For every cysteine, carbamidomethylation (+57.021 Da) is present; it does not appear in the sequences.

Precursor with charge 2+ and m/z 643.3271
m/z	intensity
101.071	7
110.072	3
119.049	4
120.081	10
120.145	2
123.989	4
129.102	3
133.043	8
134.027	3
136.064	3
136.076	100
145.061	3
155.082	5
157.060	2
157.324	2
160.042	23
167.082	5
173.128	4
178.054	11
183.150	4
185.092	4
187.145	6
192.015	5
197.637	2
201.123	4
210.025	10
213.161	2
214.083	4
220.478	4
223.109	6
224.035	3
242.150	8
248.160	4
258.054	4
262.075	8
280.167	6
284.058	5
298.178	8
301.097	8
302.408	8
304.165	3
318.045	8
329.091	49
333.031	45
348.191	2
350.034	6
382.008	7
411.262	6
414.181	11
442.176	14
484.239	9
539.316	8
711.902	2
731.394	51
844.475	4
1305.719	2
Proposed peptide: CN[Ammonia-loss]ALLPGLTDTK
Match confidence: tentative
Precursor neutral mass: 1284.640 Da
Peak identities:
101.071	7	?
110.072	3	?
119.049	4	?
120.081	10	?
120.145	2	?
123.989	4	?
129.102	3	y1-H2O
133.043	8	a1
134.027	3	?
136.064	3	?
136.076	100	?
145.061	3	?
155.082	5	?
157.060	2	?
157.324	2	?
160.042	23	?
167.082	5	?
173.128	4	?
178.054	11	?
183.150	4	?
185.092	4	?
187.145	6	?
192.015	5	?
197.637	2	?
201.123	4	?
210.025	10	?
213.161	2	?
214.083	4	?
220.478	4	?
223.109	6	?
224.035	3	?
242.150	8	?
248.160	4	y2
258.054	4	b2
262.075	8	?
280.167	6	?
284.058	5	?
298.178	8	?
301.097	8	a3
302.408	8	?
304.165	3	?
318.045	8	?
329.091	49	b3
333.031	45	?
348.191	2	?
350.034	6	?
382.008	7	?
411.262	6	?
414.181	11	a4
442.176	14	b4
484.239	9	int. PGLTD
539.316	8	?
711.902	2	?
731.394	51	y7
844.475	4	y8
1305.719	2	?

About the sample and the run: enzyme=trypsin. The instrument used was Orbitrap Fusion. Processing: isotope clusters collapsed and converted to charge 1; other peaks left as measured.